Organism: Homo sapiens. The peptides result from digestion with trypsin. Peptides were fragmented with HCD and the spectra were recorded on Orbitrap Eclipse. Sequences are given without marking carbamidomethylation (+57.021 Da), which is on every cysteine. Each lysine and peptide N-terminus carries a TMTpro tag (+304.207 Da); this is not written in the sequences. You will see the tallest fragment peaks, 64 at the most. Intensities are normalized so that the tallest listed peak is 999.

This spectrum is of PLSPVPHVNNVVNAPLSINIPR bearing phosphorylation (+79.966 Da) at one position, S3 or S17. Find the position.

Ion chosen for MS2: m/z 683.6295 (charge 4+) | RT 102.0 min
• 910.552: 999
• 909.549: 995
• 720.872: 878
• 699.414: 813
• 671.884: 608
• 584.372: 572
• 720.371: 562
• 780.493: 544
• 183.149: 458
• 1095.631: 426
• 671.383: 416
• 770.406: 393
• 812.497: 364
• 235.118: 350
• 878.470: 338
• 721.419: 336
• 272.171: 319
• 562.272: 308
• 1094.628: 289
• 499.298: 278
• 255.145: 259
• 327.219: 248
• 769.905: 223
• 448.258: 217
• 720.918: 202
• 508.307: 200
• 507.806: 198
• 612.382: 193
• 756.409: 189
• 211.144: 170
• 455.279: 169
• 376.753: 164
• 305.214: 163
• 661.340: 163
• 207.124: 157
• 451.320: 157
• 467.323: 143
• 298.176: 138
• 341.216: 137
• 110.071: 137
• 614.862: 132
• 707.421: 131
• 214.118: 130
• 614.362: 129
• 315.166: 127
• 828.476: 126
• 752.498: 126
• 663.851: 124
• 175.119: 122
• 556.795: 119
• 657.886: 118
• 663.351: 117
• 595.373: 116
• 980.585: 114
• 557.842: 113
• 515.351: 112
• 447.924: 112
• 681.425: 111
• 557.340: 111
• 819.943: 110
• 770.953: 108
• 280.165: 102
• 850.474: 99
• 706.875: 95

The site is S3, that is, PLS[+79.9663]PVPHVNNVVNAPLSINIPR. Ion(s) y(6) at 699.414, b(10)^2+ at 720.371 and y(8) at 909.549: match for S3, no match for S17.

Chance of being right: 0.99
Peak assignments: immonium H = 110.071; y(1) = 175.119; internal-PL-28 = 183.149; internal-PH-28 = 207.124; internal-PL = 211.144; internal-VN = 214.118; internal-PH = 235.118; y(2)-17 = 255.145; y(2) = 272.171; internal-PLS-18 = 280.165; internal-PLS = 298.176; tag ion = 305.214; internal-SIN = 315.166; internal-INI = 341.216; y(8)^2+ = 455.279; y(4) = 499.298; b(7)-98^2+ = 507.806; b(7)-98^2+ 13C = 508.307; b(2) = 515.351; b(7)^2+ = 556.795; b(8)-98^2+ = 557.340; b(8)-98^2+ 13C = 557.842; internal-PHVNN = 562.272; b(3)-98 = 584.372; y(5) = 612.382; b(9)-98^2+ = 614.362; b(9)-98^2+ 13C = 614.862; internal-PHVNNV = 661.340; b(9)^2+ = 663.351; b(9)^2+ 13C = 663.851; b(10)-98^2+ = 671.383; b(10)-98^2+ 13C = 671.884; b(4)-98 = 681.425; y(6) = 699.414; b(10)^2+ = 720.371; b(10)^2+ 13C = 720.872; b(11)-98^2+ = 720.918; b(11)-98^2+ 13C = 721.419; b(11)^2+ = 769.905; b(11)^2+ 13C = 770.406; b(5)-98 = 780.493; y(7) = 812.497; a(5) = 850.474; b(5) = 878.470; y(8) = 909.549; y(8) 13C = 910.552; y(9) = 980.585; y(10) = 1094.628